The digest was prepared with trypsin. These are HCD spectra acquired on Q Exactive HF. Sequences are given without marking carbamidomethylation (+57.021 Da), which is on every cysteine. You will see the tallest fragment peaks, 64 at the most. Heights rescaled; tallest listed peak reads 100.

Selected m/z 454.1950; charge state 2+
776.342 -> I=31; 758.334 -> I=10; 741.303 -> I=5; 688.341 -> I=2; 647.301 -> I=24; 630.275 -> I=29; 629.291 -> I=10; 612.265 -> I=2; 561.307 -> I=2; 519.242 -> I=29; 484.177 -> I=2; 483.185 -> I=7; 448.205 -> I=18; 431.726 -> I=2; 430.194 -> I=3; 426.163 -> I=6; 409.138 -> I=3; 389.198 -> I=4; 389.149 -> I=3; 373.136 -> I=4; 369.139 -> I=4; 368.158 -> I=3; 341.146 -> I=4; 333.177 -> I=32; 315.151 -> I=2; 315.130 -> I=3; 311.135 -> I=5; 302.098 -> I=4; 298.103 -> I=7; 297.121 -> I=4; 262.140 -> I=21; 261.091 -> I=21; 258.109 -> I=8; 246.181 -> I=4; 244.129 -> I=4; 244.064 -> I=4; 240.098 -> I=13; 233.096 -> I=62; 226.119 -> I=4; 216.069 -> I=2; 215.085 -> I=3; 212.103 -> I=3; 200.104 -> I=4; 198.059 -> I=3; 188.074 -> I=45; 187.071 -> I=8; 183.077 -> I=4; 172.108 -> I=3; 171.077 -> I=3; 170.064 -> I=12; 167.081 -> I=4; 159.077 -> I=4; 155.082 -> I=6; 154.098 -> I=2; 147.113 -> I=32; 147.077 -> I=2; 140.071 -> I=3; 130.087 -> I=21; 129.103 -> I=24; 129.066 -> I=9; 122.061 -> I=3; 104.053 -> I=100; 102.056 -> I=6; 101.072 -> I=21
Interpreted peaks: y1 +K at 147.11, y2 +D at 262.14, y3 +A at 333.18, y4 +D at 448.21, y5 +A at 519.24, y6 +Q at 647.30, y7 +E at 776.34, b2 +ME at 261.09, b3 +Q at 389.15, y1-H2O at 129.10, y1-NH3 at 130.09, y2-H2O at 244.13, y4-H2O at 430.19, y6-H2O at 629.29, y6-NH3 at 630.28, y6-H2O^2+ at 315.15, y7-H2O at 758.33, a2 at 233.10, internal AD-CO at 159.08, internal QA-CO at 172.11, internal AD at 187.07, internal QA at 200.10, internal EQ-H2O at 240.10, internal EQ at 258.11, internal DAD at 302.10, internal QAD at 315.13, internal ADAD at 373.14, imm(Q) at 101.07, imm(E) at 102.06, imm(M) at 104.05
Candidate: MEQADADK
Assignment confidence: near certain
Mods: none | Molecular formula: C35H58N10O16S | Precursor error: +0.2 ppm | Bonds covered: 7 of 7 | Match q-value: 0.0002 | Precursor neutral mass: 906.375 Da